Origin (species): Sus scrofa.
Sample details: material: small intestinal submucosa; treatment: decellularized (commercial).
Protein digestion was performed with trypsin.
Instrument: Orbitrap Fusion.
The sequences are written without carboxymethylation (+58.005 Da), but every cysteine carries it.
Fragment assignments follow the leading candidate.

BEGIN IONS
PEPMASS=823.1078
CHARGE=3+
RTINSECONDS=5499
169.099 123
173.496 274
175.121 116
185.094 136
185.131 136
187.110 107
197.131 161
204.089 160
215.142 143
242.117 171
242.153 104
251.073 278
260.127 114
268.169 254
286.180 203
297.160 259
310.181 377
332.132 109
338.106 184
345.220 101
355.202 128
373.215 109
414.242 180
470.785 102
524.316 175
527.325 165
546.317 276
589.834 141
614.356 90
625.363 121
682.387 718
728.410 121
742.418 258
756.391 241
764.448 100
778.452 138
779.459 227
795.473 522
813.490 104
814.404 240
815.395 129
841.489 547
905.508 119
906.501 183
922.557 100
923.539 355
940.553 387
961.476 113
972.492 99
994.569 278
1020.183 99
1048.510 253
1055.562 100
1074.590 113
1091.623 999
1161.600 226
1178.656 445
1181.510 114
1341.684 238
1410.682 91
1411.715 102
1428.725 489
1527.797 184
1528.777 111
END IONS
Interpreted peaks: 310.181 = y2 +YK, 524.316 = y4 +TI, 625.363 = y5 +T, 682.387 = y6 +G, 795.473 = y7 +L, 923.539 = y8 +Q, 994.569 = y9 +A, 1091.623 = y10 +P, 546.317 = y10²⁺, 1178.656 = y11 +S, 589.834 = y11²⁺, 1341.684 = y12 +M[+31.9898], 1428.725 = y13 +S, 1527.797 = y14 +V, 215.142 = b2 +IT, 286.180 = b3 +A, 527.325 = b5 +LQ, 614.356 = b6 +S, 742.418 = b8 +AG, 841.489 = b9 +V, 940.553 = b10 +V, 778.452 = y7-NH3, 906.501 = y8-NH3, 1074.590 = y10-NH3, 197.131 = b2-H2O, 268.169 = b3-H2O, 922.557 = b10-H2O, 813.490 = a9, 169.099 = internal-PA, 185.094 = internal-SP, 185.131 = internal-AL, 187.110 = internal-VS, 242.117 = internal-GTT-H2O, 242.153 = internal-LQ, 251.073 = internal-SM[+31.9898], 260.127 = internal-GTT, 297.160 = internal-PAQ, 338.106 = internal-SM[+31.9898]S, 373.215 = internal-LGTT, 414.242 = internal-TALQ
Best match: ITALQSAGVVVSM[+31.9898]SPAQLGTTIYK
Certainty: strong
Modified residues: dioxidation on M13
Elemental formula: C108H183N27O36S
Monoisotopic mass: 2466.3040 Da
Precursor error: -1.0 ppm
Matched intensity: 74%
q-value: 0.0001
Measured neutral mass: 2466.302 Da